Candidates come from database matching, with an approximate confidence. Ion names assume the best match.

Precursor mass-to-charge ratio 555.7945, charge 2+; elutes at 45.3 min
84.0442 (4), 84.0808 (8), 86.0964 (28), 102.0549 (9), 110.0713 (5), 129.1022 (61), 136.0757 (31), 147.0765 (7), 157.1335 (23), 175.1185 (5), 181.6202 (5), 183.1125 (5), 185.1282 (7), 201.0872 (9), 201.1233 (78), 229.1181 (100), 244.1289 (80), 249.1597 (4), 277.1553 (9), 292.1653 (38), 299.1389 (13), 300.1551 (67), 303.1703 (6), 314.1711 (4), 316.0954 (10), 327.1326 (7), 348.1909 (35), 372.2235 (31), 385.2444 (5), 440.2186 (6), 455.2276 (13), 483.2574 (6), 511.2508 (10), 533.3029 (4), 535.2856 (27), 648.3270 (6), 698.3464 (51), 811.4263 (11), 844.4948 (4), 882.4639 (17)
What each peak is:
ion	m/z
y1	147.0765
y2	244.1289
y3	372.2235
y4	535.2856
y5	698.3464
y6	811.4263
y7	882.4639
b2	229.1181
b3	300.1551
a2	201.1233
internal AI-CO	157.1335
internal AI	185.1282
internal EA	201.0872
internal IY-CO	249.1597
internal IY	277.1553
internal YK	292.1653
internal YY-CO	299.1389
internal EAI	314.1711
internal YY	327.1326
internal AIY	348.1909
internal IYY	440.2186
internal YYK	455.2276
internal AIYY	511.2508
imm E-H2O	84.0442
imm K-NH3	84.0808
imm L/I	86.0964
imm E	102.0549
imm Y	136.0757
Candidate: VEAIYYKPQ
Est. probability: 0.99
Also possible: -
Molecular formula: C53H79N11O15
Theoretical neutral mass: 1109.5757 Da
Explained intensity: 86%
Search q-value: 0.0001
Neutral mass: 1109.574 Da
Termini: one end was not made by the enzyme
Order not shown by the fragments: V1-E2

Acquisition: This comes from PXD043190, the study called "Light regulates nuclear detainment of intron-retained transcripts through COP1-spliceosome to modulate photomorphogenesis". The sample was taken from Arabidopsis thaliana. Sample details: genotype: DCS1 overexpression (YFP tag); treatment: immunoprecipitation bait DCS1 (YFP tag). Digest: trypsin. Tandem mass spectra were obtained on Orbitrap Fusion by means of HCD fragmentation.